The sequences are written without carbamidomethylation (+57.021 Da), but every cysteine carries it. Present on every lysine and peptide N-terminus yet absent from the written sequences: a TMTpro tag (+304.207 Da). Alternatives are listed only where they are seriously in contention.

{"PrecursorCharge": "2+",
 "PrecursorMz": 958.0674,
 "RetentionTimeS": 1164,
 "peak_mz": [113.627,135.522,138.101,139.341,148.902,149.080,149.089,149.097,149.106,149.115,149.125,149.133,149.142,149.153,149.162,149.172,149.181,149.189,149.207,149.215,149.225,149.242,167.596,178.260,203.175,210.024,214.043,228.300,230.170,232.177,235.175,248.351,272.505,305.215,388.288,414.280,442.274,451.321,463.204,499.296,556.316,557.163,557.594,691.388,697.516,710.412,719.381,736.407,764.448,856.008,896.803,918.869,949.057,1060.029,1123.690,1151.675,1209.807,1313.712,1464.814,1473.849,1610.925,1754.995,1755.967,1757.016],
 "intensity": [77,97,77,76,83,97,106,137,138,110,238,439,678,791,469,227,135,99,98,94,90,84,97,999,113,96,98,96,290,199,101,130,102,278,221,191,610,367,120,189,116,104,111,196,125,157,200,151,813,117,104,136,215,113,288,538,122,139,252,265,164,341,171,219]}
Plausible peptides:
- HGGYKPTDK (very high, 99%)
Elemental formula: C68[13C]21H142N16[15N]6O23; Calculated mass: 1914.1145 Da; Precursor mass error: +3.0 ppm; Share of listed intensity explained: 34%; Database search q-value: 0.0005; Protein's organism: Mus musculus; Precursor neutral mass: 1914.120 Da; Stretches of unproven order: P6-D8
Ion assignments: {"intact tag": 305.215, "a1": 414.280, "b1": 442.274, "y1": 451.321, "b2": 499.296, "b3": 556.316, "a4": 691.388, "GGYK internal": 710.412, "b4": 719.381, "y4": 764.448, "p-H2O²⁺": 949.057, "a5": 1123.690, "b5": 1151.675, "b8": 1464.814, "y8": 1473.849}

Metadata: The sample was prepared from Mus musculus. Sample conditions: material: heart. Protease used: trypsin. The instrument in this experiment was Orbitrap Fusion Lumos; ions were fragmented by HCD.